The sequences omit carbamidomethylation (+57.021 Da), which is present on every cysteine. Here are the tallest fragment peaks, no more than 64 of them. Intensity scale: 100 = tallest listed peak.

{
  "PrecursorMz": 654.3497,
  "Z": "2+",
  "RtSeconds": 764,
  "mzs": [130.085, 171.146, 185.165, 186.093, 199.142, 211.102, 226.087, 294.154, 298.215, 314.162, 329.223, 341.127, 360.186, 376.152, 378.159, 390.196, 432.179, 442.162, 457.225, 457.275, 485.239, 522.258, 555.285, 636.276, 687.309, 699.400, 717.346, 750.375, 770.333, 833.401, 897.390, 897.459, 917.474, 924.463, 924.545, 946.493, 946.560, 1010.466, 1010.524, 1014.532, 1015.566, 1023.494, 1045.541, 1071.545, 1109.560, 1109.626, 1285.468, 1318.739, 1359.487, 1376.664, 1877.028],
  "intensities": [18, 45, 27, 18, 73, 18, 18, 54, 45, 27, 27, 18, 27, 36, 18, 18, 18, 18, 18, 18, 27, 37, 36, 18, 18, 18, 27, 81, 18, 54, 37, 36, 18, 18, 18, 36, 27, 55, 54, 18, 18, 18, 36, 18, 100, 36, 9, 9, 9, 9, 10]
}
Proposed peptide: VVVLM(ox)DLEVM(ox)K
How sure: 99%
Lower-ranked matches: none
Formula: C57H102N12O18S2; Monoisotopic mass: 1306.6876 Da; Backbone bonds with an ion: 6 of 10; Protein match: Replication protein A 70 kDa DNA-binding subunit (Rpa1, Q8VEE4); Organism: Mus musculus; Order taken from the database: D6-L7, E8-V9, M10-K11
Explained peaks:
y1-NH3 130.085
a2 171.146
b2 199.142
y2 294.154
b3 298.215
int. LM(ox)D 376.152
y4 522.258
y9²⁺ 555.285
y6 750.375
y7 897.390
b8-H2O 897.459
y8-CH4SO 946.493
y9 1109.560

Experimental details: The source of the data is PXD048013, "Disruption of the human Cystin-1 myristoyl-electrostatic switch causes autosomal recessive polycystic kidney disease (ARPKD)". Material from Mus musculus was analysed. Experimental condition: material: tandem affinity purification eluate from stable cell line lysate. Cleaved with trypsin. The mass spectrometer used for acquisition was TripleTOF 5600.